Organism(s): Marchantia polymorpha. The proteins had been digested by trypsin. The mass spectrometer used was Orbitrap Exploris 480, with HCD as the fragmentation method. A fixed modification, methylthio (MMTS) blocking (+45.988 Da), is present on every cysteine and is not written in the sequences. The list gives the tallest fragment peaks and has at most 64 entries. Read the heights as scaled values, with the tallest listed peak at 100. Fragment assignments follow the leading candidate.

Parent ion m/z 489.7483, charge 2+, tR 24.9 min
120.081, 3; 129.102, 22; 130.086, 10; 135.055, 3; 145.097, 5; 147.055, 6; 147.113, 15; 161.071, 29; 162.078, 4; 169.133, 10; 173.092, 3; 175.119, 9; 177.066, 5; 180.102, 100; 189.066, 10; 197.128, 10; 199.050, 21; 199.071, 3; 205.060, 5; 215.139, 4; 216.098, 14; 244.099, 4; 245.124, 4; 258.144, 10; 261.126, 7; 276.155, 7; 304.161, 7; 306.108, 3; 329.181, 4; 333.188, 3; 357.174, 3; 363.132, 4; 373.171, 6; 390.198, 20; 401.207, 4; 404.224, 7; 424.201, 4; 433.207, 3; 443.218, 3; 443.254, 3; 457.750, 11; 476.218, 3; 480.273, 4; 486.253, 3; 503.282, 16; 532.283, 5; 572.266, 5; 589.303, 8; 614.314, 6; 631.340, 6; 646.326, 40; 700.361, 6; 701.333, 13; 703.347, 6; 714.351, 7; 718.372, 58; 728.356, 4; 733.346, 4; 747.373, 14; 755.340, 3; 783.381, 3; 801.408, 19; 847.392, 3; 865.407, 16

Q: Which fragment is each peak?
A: y1-H2O = 129.102, y1-NH3 = 130.086, y1 = 147.113, b2-CH4SO = 197.128, y2-H2O = 258.144, b2 = 261.126, y2 = 276.155, SQL internal = 329.181, LNE internal = 357.174, M(+15.99)SQ internal = 363.132, y3-NH3 = 373.171, y3 = 390.198, y7-CH4SO^2+ = 401.207, y7-H2O^2+ = 424.201, y7^2+ = 433.207, parent-CH4SO^2+ = 457.750, b4 = 476.218, y4-NH3 = 486.253, y4 = 503.282, b5 = 589.303, y5-NH3 = 614.314, y5 = 631.340, y6-H2O = 700.361, b6 = 703.347, y6 = 718.372, y7-CH4SO = 801.408, y7-H2O = 847.392, y7 = 865.407

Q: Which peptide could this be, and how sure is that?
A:
1) LM(+15.99)SQLNEK	0.99

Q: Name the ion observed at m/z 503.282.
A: What appears at m/z 503.282 is y4, namely the last 4 residues (LNEK), charge 1+.